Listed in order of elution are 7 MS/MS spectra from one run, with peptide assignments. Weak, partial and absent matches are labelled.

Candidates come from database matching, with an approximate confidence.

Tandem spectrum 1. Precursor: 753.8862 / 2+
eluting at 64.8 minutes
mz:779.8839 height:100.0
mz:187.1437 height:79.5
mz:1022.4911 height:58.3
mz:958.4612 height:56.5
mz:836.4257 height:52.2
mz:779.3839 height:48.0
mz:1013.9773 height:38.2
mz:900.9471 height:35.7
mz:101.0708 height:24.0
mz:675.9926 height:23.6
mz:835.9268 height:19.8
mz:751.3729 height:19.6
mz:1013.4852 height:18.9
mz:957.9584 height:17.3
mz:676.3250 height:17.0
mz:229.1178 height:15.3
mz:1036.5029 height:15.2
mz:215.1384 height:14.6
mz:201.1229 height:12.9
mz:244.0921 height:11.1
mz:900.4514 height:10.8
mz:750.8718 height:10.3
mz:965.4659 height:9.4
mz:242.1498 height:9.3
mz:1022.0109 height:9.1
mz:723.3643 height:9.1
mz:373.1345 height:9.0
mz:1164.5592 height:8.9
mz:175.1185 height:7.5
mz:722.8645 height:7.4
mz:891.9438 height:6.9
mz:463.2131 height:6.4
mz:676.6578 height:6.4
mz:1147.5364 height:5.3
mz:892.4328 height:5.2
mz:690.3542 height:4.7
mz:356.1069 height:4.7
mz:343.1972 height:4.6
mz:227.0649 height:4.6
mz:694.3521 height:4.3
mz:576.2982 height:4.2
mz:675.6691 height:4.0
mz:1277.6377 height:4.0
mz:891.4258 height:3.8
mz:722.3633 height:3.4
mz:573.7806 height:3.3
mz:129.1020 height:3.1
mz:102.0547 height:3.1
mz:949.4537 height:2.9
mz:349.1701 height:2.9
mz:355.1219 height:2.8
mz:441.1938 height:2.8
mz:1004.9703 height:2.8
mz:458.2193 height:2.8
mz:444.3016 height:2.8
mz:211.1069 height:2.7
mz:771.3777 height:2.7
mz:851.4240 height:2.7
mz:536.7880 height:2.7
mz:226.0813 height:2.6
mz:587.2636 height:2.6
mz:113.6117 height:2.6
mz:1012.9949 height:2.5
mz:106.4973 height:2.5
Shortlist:
* EVIQANQFLNSDK picked at isotope +1 - 90%
Modified residues: none
Explained intensity: 15%
Backbone bonds with an ion: 9 of 12
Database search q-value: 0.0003
Peak assignments:
349.1701 y(3)
463.2131 y(4)
576.2982 y(5)
723.3643 y(6)
851.4240 y(7)
965.4659 y(8)
1036.5029 y(9)
1164.5592 y(10)
1277.6377 y(11)
229.1178 b(2)
129.1020 y(1)-H2O
1147.5364 y(10)-NH3
573.7806 y(10)-H2O++
211.1069 b(2)-H2O
102.0547 a(1)
201.1229 a(2)
101.0708 immonium Q

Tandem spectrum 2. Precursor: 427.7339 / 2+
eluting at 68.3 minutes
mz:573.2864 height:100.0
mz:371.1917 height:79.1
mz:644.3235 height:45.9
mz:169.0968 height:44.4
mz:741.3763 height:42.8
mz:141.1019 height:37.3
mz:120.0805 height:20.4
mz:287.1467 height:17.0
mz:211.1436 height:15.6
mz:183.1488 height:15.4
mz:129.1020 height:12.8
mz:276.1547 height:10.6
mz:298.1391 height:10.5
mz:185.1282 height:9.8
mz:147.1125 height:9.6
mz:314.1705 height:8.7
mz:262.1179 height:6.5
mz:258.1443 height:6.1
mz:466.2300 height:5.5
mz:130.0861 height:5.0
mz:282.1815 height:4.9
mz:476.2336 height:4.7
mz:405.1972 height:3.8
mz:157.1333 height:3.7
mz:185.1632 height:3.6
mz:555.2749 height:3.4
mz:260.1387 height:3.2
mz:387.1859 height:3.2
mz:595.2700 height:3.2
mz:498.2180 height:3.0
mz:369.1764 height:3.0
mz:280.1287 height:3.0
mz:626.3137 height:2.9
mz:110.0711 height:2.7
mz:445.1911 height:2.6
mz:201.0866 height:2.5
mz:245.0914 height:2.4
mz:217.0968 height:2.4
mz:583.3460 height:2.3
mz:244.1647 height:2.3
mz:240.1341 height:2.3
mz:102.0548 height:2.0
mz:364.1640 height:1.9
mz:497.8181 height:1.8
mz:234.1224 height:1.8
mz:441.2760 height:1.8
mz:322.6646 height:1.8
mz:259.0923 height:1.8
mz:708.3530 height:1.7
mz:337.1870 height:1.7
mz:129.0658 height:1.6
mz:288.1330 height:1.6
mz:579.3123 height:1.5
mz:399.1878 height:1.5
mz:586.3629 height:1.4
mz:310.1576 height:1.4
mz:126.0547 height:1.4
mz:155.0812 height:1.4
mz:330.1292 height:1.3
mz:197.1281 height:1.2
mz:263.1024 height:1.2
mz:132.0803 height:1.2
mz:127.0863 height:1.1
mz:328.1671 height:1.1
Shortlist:
* LPAPAEEK - 99%
Modified residues: none
Explained intensity: 84%
Backbone bonds with an ion: 7 of 7
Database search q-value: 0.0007
Peak assignments:
147.1125 y(1)
276.1547 y(2)
405.1972 y(3)
476.2336 y(4)
573.2864 y(5)
287.1467 y(5)++
644.3235 y(6)
322.6646 y(6)++
741.3763 y(7)
371.1917 y(7)++
211.1436 b(2)
282.1815 b(3)
579.3123 b(6)
708.3530 b(7)
129.1020 y(1)-H2O
130.0861 y(1)-NH3
258.1443 y(2)-H2O
387.1859 y(3)-H2O
555.2749 y(5)-H2O
626.3137 y(6)-H2O
183.1488 a(2)
141.1019 internal PA-CO
169.0968 internal PA
201.0866 internal AE
240.1341 internal APA
259.0923 internal EE
280.1287 internal PAE-H2O
298.1391 internal PAE
330.1292 internal AEE
337.1870 internal PAPA
369.1764 internal APAE
466.2300 internal PAPAE
595.2700 internal PAPAEE
102.0548 immonium E

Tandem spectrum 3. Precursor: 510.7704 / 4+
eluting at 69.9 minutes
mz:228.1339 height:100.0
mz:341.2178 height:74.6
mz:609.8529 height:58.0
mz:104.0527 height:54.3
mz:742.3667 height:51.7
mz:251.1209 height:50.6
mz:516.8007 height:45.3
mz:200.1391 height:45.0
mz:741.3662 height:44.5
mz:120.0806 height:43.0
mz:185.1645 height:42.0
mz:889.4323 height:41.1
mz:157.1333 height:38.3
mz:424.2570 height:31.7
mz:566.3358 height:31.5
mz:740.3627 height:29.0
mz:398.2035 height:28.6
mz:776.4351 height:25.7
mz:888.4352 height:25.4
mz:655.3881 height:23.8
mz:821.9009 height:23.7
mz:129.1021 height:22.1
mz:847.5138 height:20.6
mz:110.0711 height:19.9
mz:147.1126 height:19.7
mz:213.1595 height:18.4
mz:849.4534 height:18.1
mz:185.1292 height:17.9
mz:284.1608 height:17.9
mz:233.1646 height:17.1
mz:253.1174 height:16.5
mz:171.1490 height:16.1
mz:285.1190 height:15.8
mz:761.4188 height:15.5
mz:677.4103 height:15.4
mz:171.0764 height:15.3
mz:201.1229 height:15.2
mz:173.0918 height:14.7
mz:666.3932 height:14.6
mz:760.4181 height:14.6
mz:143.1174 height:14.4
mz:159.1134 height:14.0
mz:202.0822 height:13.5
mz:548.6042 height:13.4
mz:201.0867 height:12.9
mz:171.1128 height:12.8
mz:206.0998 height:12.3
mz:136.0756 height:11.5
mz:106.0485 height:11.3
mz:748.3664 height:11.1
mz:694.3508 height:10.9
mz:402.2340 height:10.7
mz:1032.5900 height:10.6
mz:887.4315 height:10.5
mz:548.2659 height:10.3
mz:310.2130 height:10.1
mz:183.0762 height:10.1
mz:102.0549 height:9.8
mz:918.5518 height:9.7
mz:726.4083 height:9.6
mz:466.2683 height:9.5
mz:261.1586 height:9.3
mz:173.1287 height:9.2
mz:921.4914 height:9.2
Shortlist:
* VLALFNDHITYHVNPTGK picked at isotope +1 - 45%
* something else - 55%
Peak assignments:
147.1126 y(1)
402.2340 y(4)
748.3664 y(13)++
821.9009 y(14)++
548.2659 y(14)+++
213.1595 b(2)
129.1021 y(1)-H2O
185.1645 a(2)
110.0711 immonium H
120.0806 immonium F
136.0756 immonium Y
548.6042 y(14)+++ 13C

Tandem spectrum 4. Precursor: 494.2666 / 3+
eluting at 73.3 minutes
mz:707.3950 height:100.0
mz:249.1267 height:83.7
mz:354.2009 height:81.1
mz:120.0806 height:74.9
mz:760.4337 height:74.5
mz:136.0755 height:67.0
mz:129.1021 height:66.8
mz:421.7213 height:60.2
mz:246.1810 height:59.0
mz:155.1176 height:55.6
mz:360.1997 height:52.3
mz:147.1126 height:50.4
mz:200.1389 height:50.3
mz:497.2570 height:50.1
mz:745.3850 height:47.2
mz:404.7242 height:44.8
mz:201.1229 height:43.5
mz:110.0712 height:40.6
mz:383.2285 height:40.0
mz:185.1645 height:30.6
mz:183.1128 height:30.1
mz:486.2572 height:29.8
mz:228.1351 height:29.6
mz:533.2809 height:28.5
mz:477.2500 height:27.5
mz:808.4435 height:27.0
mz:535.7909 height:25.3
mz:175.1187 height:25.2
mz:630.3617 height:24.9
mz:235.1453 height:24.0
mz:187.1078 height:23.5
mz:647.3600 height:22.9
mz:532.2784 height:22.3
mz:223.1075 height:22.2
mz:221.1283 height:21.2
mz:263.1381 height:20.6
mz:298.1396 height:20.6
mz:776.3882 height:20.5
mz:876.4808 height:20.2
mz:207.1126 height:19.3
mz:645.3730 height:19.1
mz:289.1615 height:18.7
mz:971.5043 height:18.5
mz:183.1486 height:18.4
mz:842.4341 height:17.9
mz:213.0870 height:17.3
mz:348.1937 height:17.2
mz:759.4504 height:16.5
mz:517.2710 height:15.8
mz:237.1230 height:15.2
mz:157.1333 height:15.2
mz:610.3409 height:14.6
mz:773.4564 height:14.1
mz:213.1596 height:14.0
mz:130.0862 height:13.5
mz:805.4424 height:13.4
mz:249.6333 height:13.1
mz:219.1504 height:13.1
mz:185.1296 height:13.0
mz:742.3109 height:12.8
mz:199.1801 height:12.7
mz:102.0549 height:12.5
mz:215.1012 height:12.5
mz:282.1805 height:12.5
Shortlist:
* D(-18.01)LSIVYTPLHGAGR - 50%
* DLS(-18.01)IVYTPLHGAGR - 35%
* something else - 15%
Peak assignments, assuming the first:
175.1187 y(1)
360.1997 y(4)
497.2570 y(5)
610.3409 y(6)
707.3950 y(7)
354.2009 y(7)++
808.4435 y(8)
404.7242 y(8)++
971.5043 y(9)
486.2572 y(9)++
535.7909 y(10)++
298.1396 b(3)
477.2500 y(9)-H2O++
183.1128 a(2)
533.2809 internal PLHGAG
110.0712 immonium H
136.0755 immonium Y

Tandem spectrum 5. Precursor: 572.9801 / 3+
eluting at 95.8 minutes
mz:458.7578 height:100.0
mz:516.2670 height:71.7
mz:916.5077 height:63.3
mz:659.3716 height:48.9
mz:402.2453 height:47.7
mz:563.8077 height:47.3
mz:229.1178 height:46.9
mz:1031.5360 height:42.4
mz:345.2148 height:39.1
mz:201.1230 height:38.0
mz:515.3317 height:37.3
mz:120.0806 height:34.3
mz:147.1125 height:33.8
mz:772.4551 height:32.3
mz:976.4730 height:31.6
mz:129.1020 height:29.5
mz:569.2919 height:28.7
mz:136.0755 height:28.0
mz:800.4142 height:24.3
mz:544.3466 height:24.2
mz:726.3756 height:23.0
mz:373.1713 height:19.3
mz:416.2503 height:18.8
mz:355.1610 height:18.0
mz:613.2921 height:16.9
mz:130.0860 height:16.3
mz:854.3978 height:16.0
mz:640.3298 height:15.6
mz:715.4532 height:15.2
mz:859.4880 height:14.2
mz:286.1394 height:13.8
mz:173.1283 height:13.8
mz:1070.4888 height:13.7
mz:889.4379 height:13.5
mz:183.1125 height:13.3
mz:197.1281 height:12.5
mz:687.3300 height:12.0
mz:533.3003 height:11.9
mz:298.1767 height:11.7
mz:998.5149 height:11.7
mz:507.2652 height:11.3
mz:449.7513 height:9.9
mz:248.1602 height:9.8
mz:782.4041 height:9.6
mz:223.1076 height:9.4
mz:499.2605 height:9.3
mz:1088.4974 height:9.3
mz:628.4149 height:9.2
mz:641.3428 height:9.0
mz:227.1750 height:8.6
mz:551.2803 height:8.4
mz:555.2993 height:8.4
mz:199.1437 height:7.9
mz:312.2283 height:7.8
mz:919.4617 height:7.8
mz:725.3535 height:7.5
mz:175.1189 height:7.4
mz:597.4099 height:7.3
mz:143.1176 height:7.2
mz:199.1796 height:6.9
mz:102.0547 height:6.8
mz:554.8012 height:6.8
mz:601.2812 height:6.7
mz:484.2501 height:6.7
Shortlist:
* DNRLPEEFSILGIGR picked at isotope +1 - 90%
Modified residues: none
Explained intensity: 16%
Backbone bonds with an ion: 8 of 14
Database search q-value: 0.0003
Protein match: Glucose-6-phosphate 1-dehydrogenase (zwf, A0A412XR43)
Position in protein: 30-44
Peak assignments:
175.1189 y(1)
402.2453 y(4)
515.3317 y(5)
628.4149 y(6)
715.4532 y(7)
499.2605 b(4)
725.3535 b(6)
854.3978 b(7)
1088.4974 b(9)
1070.4888 b(9)-H2O
102.0547 immonium E
120.0806 immonium F

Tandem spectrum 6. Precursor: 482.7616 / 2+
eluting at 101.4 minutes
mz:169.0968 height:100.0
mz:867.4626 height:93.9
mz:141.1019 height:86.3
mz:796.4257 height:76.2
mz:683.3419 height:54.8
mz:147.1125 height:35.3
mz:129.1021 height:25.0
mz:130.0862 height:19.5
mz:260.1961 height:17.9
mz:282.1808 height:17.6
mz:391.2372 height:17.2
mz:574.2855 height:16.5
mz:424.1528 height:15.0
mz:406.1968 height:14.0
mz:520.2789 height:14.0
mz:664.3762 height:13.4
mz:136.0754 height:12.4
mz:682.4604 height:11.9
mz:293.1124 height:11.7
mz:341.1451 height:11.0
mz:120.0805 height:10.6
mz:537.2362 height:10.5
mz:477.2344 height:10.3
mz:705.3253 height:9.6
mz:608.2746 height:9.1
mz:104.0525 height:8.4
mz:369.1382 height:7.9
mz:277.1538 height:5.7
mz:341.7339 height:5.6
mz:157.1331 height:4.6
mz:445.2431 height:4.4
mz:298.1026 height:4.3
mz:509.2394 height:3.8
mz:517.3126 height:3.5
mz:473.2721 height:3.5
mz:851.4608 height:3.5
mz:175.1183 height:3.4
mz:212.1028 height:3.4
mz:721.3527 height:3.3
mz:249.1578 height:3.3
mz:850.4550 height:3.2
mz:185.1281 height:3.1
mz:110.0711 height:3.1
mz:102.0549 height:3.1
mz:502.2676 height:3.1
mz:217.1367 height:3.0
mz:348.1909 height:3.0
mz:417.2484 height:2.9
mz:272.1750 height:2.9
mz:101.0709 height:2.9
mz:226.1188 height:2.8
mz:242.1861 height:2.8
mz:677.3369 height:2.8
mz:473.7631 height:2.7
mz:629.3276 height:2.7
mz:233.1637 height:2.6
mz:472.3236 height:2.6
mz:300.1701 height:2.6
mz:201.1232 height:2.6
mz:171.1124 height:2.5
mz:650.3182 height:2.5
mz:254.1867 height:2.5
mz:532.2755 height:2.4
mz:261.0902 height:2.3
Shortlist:
* PAIYEMLK - 99%
Modified residues: none
Explained intensity: 83%
Backbone bonds with an ion: 7 of 7
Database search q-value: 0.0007
Peak assignments:
147.1125 y(1)
260.1961 y(2)
391.2372 y(3)
520.2789 y(4)
683.3419 y(5)
796.4257 y(6)
867.4626 y(7)
169.0968 b(2)
282.1808 b(3)
445.2431 b(4)
574.2855 b(5)
705.3253 b(6)
129.1021 y(1)-H2O
130.0862 y(1)-NH3
242.1861 y(2)-H2O
502.2676 y(4)-H2O
141.1019 a(2)
254.1867 a(3)
417.2484 a(4)
157.1331 internal AI-CO
185.1281 internal AI
249.1578 internal IY-CO
261.0902 internal EM
277.1538 internal IY
293.1124 internal YE
348.1909 internal AIY
406.1968 internal IYE
424.1528 internal YEM
477.2344 internal AIYE
537.2362 internal IYEM
102.0549 immonium E
104.0525 immonium M
136.0754 immonium Y

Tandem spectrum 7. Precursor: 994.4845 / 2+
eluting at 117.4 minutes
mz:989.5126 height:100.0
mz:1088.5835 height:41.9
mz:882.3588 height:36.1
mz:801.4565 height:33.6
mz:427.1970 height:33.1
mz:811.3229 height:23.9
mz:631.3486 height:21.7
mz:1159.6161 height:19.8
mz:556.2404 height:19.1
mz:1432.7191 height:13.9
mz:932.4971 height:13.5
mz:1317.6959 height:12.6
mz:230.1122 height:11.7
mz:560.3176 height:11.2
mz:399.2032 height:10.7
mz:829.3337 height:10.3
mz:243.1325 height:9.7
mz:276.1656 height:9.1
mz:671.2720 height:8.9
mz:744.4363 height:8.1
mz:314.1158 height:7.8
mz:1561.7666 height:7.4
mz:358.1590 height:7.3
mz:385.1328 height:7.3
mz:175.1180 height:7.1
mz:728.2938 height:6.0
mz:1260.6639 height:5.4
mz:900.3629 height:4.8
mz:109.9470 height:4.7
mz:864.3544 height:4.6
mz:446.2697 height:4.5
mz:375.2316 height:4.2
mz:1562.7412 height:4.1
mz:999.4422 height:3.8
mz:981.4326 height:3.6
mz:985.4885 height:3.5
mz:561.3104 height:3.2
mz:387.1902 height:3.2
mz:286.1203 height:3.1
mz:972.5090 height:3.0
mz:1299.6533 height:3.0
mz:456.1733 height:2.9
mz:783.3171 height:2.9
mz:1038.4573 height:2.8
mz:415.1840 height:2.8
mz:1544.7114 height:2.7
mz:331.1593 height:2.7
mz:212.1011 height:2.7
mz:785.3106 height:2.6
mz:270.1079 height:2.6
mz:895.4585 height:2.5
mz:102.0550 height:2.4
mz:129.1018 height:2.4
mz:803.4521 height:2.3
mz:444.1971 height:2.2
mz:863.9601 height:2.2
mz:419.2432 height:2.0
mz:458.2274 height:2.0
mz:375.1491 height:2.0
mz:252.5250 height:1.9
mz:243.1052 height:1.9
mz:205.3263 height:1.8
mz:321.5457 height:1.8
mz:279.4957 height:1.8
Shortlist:
* C(+39.99)GIIEDGTAVGMGIANAVTR - 70%
* something else - 30%
Peak assignments:
175.1180 y(1)
276.1656 y(2)
375.2316 y(3)
446.2697 y(4)
560.3176 y(5)
631.3486 y(6)
744.4363 y(7)
801.4565 y(8)
932.4971 y(9)
989.5126 y(10)
1088.5835 y(11)
1159.6161 y(12)
1260.6639 y(13)
1317.6959 y(14)
1432.7191 y(15)
1561.7666 y(16)
314.1158 b(3)
427.1970 b(4)
556.2404 b(5)
671.2720 b(6)
728.2938 b(7)
829.3337 b(8)
900.3629 b(9)
999.4422 b(10)
972.5090 y(10)-NH3
1544.7114 y(16)-NH3
811.3229 b(8)-H2O
882.3588 b(9)-H2O
981.4326 b(10)-H2O
1038.4573 b(11)-H2O
286.1203 a(3)
399.2032 a(4)
985.4885 precursor-H2O++
212.1011 internal GTA-H2O
230.1122 internal GTA
243.1325 internal IE
358.1590 internal IED
415.1840 internal IEDG
102.0550 immonium E

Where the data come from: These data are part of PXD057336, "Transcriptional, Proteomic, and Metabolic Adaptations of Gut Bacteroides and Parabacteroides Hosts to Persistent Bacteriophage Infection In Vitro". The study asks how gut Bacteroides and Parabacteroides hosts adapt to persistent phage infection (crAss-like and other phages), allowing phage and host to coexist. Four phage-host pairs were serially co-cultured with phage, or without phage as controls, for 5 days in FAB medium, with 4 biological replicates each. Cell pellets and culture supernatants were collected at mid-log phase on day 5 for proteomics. The protein sample was treated with trypsin for digestion. Note that the data were acquired on Orbitrap Exploris 480 with HCD fragmentation.